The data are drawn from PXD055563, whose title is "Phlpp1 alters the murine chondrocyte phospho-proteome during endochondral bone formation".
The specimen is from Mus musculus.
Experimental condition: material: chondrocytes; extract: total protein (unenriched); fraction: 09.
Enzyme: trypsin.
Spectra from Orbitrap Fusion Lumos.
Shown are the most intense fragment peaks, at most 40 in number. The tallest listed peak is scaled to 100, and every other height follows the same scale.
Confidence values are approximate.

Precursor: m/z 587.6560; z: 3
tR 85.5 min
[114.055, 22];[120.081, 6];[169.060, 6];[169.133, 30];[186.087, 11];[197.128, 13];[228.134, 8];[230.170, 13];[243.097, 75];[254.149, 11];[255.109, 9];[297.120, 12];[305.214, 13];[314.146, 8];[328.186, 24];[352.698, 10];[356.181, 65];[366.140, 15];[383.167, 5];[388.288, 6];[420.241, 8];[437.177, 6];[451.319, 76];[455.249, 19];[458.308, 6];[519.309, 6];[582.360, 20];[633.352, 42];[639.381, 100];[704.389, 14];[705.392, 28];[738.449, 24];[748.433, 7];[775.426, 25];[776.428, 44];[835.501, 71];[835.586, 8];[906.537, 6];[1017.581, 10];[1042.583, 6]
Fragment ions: y1 +K[+304.2071] = 451.319; y2 +M = 582.360; y3 +G = 639.381; y4 +V = 738.449; y5 +P = 835.501; y6 +A = 906.537; b1 +[+42.0106]-A = 114.055; b2 +E = 243.097; b3 +L = 356.181; b4 +V = 455.249; a3 = 328.186; PV-CO internal = 169.133; QG internal = 186.087; PV internal = 197.128; VQ internal = 228.134; PVG internal = 254.149; QGQ internal = 314.146; cleaved tag = 305.214
Best match: [+42.0106]-AELVQGQSAPVGMK[+304.2071], very high, 99%
Elemental formula: C70[13C]7H130N18[15N]2O24S | Calculated mass: 1759.9463 Da | Precursor mass error: -0.1 ppm | Share of listed intensity explained: 67% | Bonds covered: 10 of 13 | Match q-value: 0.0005 | Precursor neutral mass: 1759.946 Da | Order not fixed by the main ion series: Q5-S8